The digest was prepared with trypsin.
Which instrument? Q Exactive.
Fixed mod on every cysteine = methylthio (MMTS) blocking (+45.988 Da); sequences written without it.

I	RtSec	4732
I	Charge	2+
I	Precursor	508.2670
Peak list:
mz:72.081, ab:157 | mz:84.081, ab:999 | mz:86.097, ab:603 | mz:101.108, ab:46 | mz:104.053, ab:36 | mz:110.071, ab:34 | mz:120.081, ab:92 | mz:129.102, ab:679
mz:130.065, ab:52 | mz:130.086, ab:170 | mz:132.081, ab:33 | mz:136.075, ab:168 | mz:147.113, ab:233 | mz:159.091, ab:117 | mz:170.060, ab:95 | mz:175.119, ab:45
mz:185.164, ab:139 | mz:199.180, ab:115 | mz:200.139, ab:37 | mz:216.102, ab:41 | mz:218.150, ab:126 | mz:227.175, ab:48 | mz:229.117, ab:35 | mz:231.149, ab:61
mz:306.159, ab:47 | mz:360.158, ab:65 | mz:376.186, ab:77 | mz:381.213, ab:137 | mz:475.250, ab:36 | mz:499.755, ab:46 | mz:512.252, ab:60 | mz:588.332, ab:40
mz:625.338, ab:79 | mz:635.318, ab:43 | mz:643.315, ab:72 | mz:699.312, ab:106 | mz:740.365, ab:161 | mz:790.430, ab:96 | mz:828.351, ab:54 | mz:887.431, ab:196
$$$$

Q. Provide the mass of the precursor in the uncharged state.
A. Taking the proton mass 1.00728 off the m/z and then multiplying by 2 gives 1014.519 Da.

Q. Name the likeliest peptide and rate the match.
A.
- KFDLMYAK, 0.99

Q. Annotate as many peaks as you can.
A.
m/z 84.081: imm. K-NH3
m/z 86.097: imm. L/I
m/z 101.108: a1
m/z 104.053: imm. M
m/z 120.081: imm. F
m/z 129.102: y1-H2O
m/z 130.086: y1-NH3
m/z 136.075: imm. Y
m/z 147.113: y1
m/z 200.139: y2-H2O
m/z 218.150: y2
m/z 229.117: internal DL
m/z 360.158: internal DLM
m/z 376.186: internal FDL
m/z 381.213: y3
m/z 499.755: prec-NH3²⁺
m/z 512.252: y4
m/z 625.338: y5
m/z 635.318: b5
m/z 740.365: y6
m/z 887.431: y7

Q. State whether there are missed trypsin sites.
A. The missed-cleavage count is 1, with no cut after K1.

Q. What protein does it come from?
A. Tubulin alpha-1 chain (TUB1, P09733), residues 395 to 402 (shared; other genes: 1).